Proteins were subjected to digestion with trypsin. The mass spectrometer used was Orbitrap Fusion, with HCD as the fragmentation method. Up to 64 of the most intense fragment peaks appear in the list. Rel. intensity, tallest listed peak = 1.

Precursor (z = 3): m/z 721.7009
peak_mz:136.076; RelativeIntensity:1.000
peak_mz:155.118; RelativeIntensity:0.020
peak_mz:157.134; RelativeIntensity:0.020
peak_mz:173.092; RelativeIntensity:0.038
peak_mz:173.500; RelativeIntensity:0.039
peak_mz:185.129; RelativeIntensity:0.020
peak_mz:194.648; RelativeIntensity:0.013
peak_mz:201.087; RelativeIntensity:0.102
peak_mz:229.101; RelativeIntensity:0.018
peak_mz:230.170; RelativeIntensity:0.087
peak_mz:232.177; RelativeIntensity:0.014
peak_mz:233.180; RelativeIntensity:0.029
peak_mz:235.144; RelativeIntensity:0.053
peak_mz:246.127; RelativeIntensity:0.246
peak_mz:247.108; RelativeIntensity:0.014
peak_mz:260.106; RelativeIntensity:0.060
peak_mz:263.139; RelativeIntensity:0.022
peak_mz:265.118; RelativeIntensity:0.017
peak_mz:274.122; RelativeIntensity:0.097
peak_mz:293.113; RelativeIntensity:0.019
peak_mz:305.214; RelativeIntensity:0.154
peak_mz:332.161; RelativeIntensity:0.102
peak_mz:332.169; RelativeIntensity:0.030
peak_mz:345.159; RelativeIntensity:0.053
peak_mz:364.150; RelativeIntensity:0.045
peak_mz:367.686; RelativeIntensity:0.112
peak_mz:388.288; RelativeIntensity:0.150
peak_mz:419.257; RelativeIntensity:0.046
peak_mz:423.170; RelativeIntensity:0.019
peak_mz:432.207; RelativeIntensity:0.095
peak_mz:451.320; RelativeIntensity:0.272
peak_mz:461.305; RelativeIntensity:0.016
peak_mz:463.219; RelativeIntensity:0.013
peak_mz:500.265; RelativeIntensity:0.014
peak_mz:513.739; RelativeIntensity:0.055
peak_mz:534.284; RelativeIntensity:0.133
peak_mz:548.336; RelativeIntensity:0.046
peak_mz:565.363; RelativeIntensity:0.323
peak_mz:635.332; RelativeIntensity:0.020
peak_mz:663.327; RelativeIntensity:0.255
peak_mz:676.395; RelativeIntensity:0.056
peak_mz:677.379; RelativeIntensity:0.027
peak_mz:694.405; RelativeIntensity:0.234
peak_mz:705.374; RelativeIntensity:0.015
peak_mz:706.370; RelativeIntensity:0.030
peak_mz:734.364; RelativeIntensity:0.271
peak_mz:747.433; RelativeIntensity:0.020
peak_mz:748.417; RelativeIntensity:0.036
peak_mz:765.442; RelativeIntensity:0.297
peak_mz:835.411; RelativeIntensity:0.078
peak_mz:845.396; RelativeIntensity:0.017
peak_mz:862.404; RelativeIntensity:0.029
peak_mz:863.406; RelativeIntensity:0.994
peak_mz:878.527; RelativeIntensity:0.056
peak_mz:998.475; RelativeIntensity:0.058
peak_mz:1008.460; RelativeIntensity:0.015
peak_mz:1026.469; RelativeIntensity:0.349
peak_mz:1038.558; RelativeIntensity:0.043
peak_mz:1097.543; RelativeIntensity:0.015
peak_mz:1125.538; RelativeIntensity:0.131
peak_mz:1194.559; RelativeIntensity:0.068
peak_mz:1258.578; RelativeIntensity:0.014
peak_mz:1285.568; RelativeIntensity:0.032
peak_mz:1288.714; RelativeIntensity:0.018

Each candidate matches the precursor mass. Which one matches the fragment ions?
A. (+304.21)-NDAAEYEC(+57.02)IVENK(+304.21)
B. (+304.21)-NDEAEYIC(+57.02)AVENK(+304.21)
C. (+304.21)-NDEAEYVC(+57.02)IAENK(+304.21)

Option C.

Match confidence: 99%
Peak assignments: 136.076 [imm. Y], 157.134 [int. IA-CO], 173.092 [int. EA-CO], 185.129 [int. IA], 201.087 [int. EA], 235.144 [int. YV-CO], 246.127 [int. C(+57.02)I-CO], 260.106 [int. VC(+57.02)], 263.139 [int. YV], 265.118 [int. EY-CO], 274.122 [int. C(+57.02)I], 293.113 [int. EY], 305.214 [tag ion], 345.159 [int. C(+57.02)IA], 364.150 [int. AEY], 419.257 [b1], 423.170 [int. YVC(+57.02)], 451.320 [y1], 463.219 [int. AEYV], 534.284 [b2], 548.336 [y2-NH3], 565.363 [y2], 635.332 [a3], 663.327 [b3], 676.395 [y3-H2O], 677.379 [y3-NH3], 694.405 [y3], 706.370 [y9-H2O++], 734.364 [b4], 747.433 [y4-H2O], 748.417 [y4-NH3], 765.442 [y4], 835.411 [a5], 845.396 [b5-H2O], 863.406 [b5], 878.527 [y5], 998.475 [a6], 1008.460 [b6-H2O], 1026.469 [b6], 1038.558 [y6], 1097.543 [a7], 1125.538 [b7], 1285.568 [b8]